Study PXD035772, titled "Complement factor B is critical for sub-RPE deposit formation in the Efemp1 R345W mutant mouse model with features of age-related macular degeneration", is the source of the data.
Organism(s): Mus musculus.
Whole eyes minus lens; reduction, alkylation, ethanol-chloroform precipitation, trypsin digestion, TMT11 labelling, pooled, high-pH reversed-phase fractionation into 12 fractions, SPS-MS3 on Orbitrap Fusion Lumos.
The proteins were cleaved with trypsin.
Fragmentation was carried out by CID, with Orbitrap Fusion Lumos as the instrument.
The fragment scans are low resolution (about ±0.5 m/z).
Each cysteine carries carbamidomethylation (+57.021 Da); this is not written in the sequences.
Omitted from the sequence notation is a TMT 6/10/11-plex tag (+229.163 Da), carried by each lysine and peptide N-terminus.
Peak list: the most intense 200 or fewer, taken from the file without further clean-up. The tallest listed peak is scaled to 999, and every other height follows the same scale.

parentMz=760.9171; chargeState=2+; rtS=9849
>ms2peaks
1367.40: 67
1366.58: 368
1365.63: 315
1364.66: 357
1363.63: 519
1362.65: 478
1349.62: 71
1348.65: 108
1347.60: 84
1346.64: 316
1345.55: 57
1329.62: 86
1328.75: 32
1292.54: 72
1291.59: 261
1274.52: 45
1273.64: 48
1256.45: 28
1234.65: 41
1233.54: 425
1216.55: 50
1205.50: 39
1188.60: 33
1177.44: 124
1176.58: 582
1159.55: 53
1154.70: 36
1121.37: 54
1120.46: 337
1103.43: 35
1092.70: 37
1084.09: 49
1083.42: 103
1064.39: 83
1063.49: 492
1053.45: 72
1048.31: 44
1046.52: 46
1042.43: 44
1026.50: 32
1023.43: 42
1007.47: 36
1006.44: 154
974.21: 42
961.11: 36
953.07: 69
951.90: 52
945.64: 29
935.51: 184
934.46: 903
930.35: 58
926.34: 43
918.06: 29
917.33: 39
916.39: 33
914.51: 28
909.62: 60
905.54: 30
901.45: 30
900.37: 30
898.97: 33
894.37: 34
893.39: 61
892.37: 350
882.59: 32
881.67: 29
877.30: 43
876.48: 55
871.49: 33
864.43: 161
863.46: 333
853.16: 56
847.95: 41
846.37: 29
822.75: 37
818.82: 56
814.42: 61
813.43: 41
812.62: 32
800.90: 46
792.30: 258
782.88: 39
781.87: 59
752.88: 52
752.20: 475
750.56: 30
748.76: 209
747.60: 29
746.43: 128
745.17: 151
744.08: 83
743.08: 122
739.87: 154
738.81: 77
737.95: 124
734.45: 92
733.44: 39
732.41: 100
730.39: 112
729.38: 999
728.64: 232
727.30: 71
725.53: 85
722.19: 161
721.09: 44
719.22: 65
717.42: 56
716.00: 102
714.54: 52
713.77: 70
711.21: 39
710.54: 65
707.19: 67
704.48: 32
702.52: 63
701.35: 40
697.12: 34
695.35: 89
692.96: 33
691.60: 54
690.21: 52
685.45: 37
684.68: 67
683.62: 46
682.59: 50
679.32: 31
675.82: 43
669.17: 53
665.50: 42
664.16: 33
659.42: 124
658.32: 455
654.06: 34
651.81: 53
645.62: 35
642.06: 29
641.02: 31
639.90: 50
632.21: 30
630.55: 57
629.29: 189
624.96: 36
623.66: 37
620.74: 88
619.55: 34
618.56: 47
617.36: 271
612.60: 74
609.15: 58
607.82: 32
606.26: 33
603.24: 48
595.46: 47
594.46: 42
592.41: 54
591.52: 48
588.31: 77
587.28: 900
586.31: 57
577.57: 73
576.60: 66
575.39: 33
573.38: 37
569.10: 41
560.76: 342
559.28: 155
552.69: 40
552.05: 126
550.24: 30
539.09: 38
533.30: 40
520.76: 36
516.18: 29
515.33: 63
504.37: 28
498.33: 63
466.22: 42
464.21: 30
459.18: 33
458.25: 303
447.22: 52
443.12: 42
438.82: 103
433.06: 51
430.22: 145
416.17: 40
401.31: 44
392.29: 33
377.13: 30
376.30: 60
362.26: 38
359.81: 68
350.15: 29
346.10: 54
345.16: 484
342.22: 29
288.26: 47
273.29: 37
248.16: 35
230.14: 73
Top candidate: DLEAAYNNLLR, 99%
Modified residues: only the fixed ones | Elemental formula: C64[13C]4H110N17[15N]O21 | Calculated monoisotopic mass: 1519.8197 Da | Error: -0.1 ppm | Explained intensity: 46% | Cleavages seen: 10 of 10 | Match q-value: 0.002 | Precursor neutral mass: 1519.820 Da
Peak labels:
ion	m/z
b1	345.16
y3	401.31
a2	430.22
b2	458.25
b2 13C	459.18
y4	515.33
y4 13C	516.18
a3	559.28
b3	587.28
b3 13C	588.31
y5	629.29
b4	658.32
b4 13C	659.42
b5	729.38
b5 13C	730.39
parent-H2O++	752.20
y6	792.30
y7	863.46
y7 13C	864.43
b6	892.37
b6 13C	893.39
y8	934.46
y8 13C	935.51
b7	1006.44
b7 13C	1007.47
y9-NH3	1046.52
y9	1063.49
y9 13C	1064.39
b8-NH3	1103.43
b8	1120.46
b8 13C	1121.37
y10	1176.58
y10 13C	1177.44
b9-NH3	1216.55
b9	1233.54
b9 13C	1234.65
b10-NH3	1329.62
b10	1346.64
b10 13C	1347.60